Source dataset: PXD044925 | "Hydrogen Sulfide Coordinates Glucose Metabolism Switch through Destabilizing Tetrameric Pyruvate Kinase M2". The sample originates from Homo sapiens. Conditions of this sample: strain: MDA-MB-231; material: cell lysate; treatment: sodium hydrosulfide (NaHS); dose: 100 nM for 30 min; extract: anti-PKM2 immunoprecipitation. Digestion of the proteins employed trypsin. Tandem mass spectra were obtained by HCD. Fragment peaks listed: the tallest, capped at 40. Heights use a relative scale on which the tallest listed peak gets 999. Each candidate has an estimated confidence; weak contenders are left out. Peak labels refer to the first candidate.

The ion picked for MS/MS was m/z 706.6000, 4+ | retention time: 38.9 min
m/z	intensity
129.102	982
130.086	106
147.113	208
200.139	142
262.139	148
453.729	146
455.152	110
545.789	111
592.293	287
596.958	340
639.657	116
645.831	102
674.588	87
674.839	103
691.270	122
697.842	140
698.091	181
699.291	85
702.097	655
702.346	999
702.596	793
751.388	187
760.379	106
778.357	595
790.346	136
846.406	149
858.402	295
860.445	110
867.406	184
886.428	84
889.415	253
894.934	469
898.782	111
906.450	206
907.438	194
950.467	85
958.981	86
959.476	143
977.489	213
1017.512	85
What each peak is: [(147.11, "y1 +K"), (262.14, "y2 +D"), (592.29, "y6"), (778.36, "y8 +AN(deam)"), (906.45, "y9 +K"), (453.73, "y9^2"), (977.49, "y10 +A"), (545.79, "y11^2 +I"), (760.38, "y15^2"), (846.41, "y17^2 +GD"), (894.93, "y18^2 +P"), (596.96, "y18^3"), (958.98, "y19^2 +K"), (639.66, "y19^3"), (751.39, "y22^3 +HVV"), (860.45, "y26^3"), (898.78, "y27^3 +D"), (867.41, "b17^2"), (959.48, "b19^2 +IA"), (129.10, "y1-H2O"), (130.09, "y1-NH3"), (886.43, "y18-NH3^2"), (455.15, "b5-H2O"), (790.35, "b8-H2O"), (889.42, "b9-H2O"), (1017.51, "b10-H2O"), (858.40, "b17-H2O^2"), (950.47, "b19-H2O^2"), (702.10, "precursor-H2O^4"), (702.35, "precursor-NH3^4"), (200.14, "int(AK)"), (702.60, "precursor-NH3^4 iso1")]
Candidate sequences:
#1 EDGNGVHVVKPGDTVNDIAKAN(deam)GTTADK: 95%
Explained intensity: 89%; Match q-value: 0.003; Organism: Staphylococcus aureus; Order not shown by the fragments: G3-V6, H7-V9, G12-D13, T14-D17, A21-N22, G23-A26